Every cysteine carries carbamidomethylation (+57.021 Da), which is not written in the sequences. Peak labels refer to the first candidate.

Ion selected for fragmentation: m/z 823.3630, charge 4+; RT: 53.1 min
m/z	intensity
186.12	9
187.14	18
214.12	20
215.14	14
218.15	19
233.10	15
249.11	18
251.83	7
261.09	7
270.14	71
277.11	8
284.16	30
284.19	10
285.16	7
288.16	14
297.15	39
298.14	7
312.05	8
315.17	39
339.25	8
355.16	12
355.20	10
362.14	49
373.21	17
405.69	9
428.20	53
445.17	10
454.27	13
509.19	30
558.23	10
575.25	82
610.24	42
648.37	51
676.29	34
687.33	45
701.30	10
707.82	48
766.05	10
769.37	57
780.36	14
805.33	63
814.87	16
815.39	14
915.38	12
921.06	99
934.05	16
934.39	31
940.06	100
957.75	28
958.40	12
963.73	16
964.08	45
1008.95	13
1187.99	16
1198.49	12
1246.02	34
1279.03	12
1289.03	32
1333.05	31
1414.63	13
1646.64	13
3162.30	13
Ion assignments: {"218.15": "y2", "270.14": "b3-H2O", "288.16": "b3", "315.17": "y3-H2O", "355.20": "internal KPE", "373.21": "internal STLA", "454.27": "b5-H2O", "687.33": "y6", "707.82": "y12^2", "815.39": "y14^2", "964.08": "y26^3", "1008.95": "y17^2", "1246.02": "y21^2", "1333.05": "y23^2", "1414.63": "y12"}
Match: VSTLAGPSSDDEN[Deamidated]EEESKPEKEDEPQEDAK
Posterior probability: 75%
Next best: VSTLAGPSSDDENEEESKPEKEDEPQEDAK as its M+1 isotope - 15%
The 1 Da shift has two readings: isotope or deamidation.
Source protein: E3 ubiquitin-protein ligase HECTD1 (HECTD1, Q9ULT8) | Protein positions: 624-653 | Protein's organism: Homo sapiens | Neutral mass: 3289.423 Da

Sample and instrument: Derived from Homo sapiens. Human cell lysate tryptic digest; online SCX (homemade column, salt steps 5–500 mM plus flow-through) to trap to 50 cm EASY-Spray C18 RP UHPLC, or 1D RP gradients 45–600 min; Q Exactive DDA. The protein sample was treated with trypsin for digestion. Fragment ions were generated by HCD.